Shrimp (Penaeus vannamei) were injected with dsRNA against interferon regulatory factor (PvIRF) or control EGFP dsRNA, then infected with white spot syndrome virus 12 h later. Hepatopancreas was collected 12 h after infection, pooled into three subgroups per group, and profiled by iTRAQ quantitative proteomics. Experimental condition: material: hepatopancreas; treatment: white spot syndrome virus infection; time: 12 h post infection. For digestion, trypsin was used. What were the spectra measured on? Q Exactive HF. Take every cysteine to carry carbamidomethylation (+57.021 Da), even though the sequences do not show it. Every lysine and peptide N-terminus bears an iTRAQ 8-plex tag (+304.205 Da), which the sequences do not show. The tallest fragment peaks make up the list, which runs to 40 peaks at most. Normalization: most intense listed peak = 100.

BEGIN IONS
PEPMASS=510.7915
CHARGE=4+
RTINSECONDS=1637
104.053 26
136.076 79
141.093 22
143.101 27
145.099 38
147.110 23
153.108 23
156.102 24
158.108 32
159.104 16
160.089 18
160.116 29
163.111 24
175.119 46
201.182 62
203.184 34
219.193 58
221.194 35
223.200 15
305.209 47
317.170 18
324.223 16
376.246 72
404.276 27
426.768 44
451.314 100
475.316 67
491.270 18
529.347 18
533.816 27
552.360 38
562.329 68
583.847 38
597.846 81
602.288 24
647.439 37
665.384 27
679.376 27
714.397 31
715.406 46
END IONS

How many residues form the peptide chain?
Its length is 10 residues.

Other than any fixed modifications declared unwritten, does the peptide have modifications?
No, there is none to report.

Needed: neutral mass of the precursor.
The m/z less the proton mass (1.00728), all multiplied by 4, is 2039.137 Da.

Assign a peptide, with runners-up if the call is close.
KDVDGAYMTK
ID confidence: very high

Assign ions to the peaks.
451.31  y1
597.85  b6++
136.08  imm Y
562.33  b5++
305.21  tag ion
426.77  b2++
552.36  y2
533.82  b4++
679.38  b7++
665.38  y3-H2O
104.05  imm M